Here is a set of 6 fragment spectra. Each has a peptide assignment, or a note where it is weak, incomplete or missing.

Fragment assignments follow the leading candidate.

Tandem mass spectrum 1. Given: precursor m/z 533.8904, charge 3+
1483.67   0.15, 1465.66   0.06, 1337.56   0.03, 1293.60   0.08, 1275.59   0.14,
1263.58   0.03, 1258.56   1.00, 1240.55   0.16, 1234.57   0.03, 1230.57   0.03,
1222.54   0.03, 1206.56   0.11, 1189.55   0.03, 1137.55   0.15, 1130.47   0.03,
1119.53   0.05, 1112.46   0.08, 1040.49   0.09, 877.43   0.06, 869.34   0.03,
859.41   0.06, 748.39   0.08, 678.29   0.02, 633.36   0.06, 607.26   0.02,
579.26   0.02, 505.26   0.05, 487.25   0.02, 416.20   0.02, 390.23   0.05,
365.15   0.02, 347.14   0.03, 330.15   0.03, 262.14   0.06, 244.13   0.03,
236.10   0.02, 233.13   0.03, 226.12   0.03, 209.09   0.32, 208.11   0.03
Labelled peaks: 262.14 -> y2, 390.23 -> y3, 505.26 -> y4, 633.36 -> y5, 748.39 -> y6, 877.43 -> y7, 1040.49 -> y8, 1137.55 -> y9, 209.09 -> b2, 244.13 -> y2-H2O, 487.25 -> y4-H2O, 859.41 -> y7-H2O, 1119.53 -> y9-H2O, 1206.56 -> y10-H3PO4, 1293.60 -> y11-H3PO4, 365.15 -> b4-H3PO4, 869.34 -> b8-H3PO4, 1112.46 -> b10-H3PO4, 1240.55 -> b11-H3PO4, 678.29 -> b12-H3PO4^2+
Suggested sequence: (pyro)-QPSS(ph)PYEDKDKDK
Est. probability: 90%
Other possibilities: (pyro)-QPS(ph)SPYEDKDKDK (confidence 10%)
The doubt is over which residue is modified.
Protein's organism: Homo sapiens

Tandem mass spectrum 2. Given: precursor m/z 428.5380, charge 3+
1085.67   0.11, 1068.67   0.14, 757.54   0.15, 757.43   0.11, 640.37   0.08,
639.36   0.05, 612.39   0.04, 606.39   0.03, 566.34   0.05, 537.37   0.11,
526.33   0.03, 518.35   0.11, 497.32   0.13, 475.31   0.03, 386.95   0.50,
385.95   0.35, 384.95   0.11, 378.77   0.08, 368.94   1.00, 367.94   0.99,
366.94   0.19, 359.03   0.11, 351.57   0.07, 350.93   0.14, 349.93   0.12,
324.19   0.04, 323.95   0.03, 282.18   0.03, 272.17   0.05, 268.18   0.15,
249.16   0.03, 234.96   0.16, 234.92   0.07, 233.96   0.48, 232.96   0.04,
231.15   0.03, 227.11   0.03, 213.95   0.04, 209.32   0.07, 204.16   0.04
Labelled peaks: 497.32 -> y4, 249.16 -> y4^2+, 566.34 -> y5-H3PO4
Suggested sequence: ESTSSKS(ph)PPRK
Est. probability: 35%
Other possibilities: EST(ph)SSKSPPRK (confidence 10%); ESTS(ph)SKSPPRK (confidence 5%); ES(ph)TSSKSPPRK (confidence 5%)
The doubt is over which residue is modified.

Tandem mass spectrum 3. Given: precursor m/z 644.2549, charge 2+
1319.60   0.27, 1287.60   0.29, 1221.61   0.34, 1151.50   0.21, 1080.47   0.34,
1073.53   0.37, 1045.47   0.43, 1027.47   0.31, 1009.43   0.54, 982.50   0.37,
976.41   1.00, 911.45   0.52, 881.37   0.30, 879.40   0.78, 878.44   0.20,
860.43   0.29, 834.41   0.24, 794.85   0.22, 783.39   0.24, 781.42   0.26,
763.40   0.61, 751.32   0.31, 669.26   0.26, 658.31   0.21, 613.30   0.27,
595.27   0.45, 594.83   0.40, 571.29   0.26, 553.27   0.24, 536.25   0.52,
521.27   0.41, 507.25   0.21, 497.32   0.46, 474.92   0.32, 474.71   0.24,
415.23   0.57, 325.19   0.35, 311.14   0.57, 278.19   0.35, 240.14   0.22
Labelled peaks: 415.23 -> y4, 669.26 -> y6, 879.40 -> y8, 571.29 -> y6-H3PO4, 781.42 -> y8-H3PO4, 474.71 -> y9-H3PO4^2+, 1045.47 -> y10-H3PO4, 311.14 -> b4-H3PO4, 521.27 -> b6-H3PO4, 595.27 -> prec-H3PO4^2+
Suggested sequence: SGPS(ph)PLSS(ph)PNGK
Est. probability: 70%
Other possibilities: SGPS(ph)PLS(ph)SPNGK (confidence 15%); S(ph)GPSPLSS(ph)PNGK (confidence 5%)
The doubt is over which residue is modified.
Protein's organism: Homo sapiens

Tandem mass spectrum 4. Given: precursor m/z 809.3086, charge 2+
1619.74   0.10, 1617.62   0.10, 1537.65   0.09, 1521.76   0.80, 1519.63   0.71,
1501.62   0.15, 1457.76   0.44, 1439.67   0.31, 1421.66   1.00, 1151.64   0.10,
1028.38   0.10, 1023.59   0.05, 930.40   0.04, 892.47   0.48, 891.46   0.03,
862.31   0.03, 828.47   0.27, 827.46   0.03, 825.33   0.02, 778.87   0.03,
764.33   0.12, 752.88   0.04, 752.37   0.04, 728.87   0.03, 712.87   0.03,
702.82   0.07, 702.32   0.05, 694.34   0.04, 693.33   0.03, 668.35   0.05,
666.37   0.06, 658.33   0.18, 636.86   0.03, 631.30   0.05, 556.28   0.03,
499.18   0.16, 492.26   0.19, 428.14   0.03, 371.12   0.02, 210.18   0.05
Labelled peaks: 492.26 -> y4, 862.31 -> b8, 658.33 -> y6-H3PO4, 825.33 -> y7-H3PO4, 764.33 -> b8-H3PO4, 1028.38 -> b10-H3PO4
Suggested sequence: SGSYSGRS(ph)PS(ph)PYGR
Est. probability: 35%
Other possibilities: S(ph)GSYSGRSPS(ph)PYGR (confidence 15%); SGS(ph)YSGRSPS(ph)PYGR (confidence 5%)
The doubt is over which residue is modified.

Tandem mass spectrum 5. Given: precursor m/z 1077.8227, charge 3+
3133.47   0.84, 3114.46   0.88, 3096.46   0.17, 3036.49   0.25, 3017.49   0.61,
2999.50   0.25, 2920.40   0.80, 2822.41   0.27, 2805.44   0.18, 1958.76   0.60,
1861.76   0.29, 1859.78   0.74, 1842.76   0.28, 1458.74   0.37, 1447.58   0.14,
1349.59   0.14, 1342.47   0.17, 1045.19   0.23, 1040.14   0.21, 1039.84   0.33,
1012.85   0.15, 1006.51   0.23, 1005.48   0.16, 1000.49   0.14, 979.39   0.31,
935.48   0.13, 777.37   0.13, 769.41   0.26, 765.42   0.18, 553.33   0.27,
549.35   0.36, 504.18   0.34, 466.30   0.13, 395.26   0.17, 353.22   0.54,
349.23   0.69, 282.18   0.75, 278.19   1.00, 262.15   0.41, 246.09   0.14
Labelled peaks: 262.15 -> y2, 777.37 -> y7, 1005.48 -> y9, 1458.74 -> y13, 2920.40 -> y27, 2822.41 -> y27-H3PO4
Suggested sequence: GSS(ph)PSIRPIQGSQGSSS(ph)PVEKEVVEATDSR
Est. probability: 20%
Other possibilities: GS(ph)SPSIRPIQGSQGSSS(ph)PVEKEVVEATDSR (confidence 5%)
The doubt is over which residue is modified.

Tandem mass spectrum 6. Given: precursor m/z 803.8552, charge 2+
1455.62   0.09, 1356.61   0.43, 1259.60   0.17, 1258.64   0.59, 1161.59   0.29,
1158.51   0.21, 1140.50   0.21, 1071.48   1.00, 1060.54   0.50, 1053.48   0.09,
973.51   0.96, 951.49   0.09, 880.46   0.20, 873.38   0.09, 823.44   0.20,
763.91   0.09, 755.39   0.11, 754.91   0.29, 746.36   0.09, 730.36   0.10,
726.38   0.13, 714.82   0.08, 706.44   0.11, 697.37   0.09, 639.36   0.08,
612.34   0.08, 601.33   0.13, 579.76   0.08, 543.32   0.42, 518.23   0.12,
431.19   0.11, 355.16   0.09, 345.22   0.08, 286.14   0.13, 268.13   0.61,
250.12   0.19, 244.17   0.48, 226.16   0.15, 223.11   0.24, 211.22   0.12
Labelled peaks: 244.17 -> y2, 345.22 -> y3, 543.32 -> y5, 873.38 -> y7, 1071.48 -> y9, 1158.51 -> y10, 579.76 -> y10^2+, 1356.61 -> y12, 226.16 -> y2-H2O, 612.34 -> y6-H3PO4, 973.51 -> y9-H3PO4, 1060.54 -> y10-H3PO4, 1140.50 -> y10-H2O, 1161.59 -> y11-H3PO4, 1258.64 -> y12-H3PO4, 431.19 -> b4-H2O, 518.23 -> b5-H2O, 223.11 -> a2, 268.13 -> int SPT-H2O, 286.14 -> int SPT
Suggested sequence: YSPTSPTYS(ph)PTTPK
Est. probability: 99%
Protein's organism: Homo sapiens

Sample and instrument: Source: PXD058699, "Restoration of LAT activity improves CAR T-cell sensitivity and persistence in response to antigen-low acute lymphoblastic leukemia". Derived from Homo sapiens. Proteolysis was carried out with trypsin. Mass spectrometer: Q Exactive HF-X. The peak lists were processed by MaxQuant, which moves fragments of known charge to their 1+ m/z.